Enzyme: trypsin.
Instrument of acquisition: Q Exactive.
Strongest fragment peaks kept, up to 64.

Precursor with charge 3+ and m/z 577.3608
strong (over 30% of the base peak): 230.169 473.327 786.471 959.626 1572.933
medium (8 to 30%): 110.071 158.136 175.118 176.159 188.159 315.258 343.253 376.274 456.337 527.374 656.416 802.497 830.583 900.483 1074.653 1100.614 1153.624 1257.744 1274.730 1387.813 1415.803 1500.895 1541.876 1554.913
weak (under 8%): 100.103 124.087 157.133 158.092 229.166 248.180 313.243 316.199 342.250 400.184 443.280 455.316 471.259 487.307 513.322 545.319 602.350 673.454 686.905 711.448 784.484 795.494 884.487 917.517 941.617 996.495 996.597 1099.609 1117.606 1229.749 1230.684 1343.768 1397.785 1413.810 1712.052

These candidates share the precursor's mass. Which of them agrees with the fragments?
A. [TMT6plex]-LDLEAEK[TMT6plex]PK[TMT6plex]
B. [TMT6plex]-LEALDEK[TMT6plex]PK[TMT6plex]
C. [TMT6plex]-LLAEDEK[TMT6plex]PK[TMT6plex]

Choose C, [TMT6plex]-LLAEDEK[TMT6plex]PK[TMT6plex].

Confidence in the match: 0.99
Marked peaks:
230.169	cleaved tag
315.258	a1
343.253	b1
376.274	y1
455.316	y2-H2O
456.337	b2
473.327	y2
527.374	b3
602.350	y6++
656.416	b4
830.583	y3
900.483	b6
941.617	y4-H2O
959.626	y4
1074.653	y5
1229.749	a7
1257.744	b7
1274.730	y7
1387.813	y8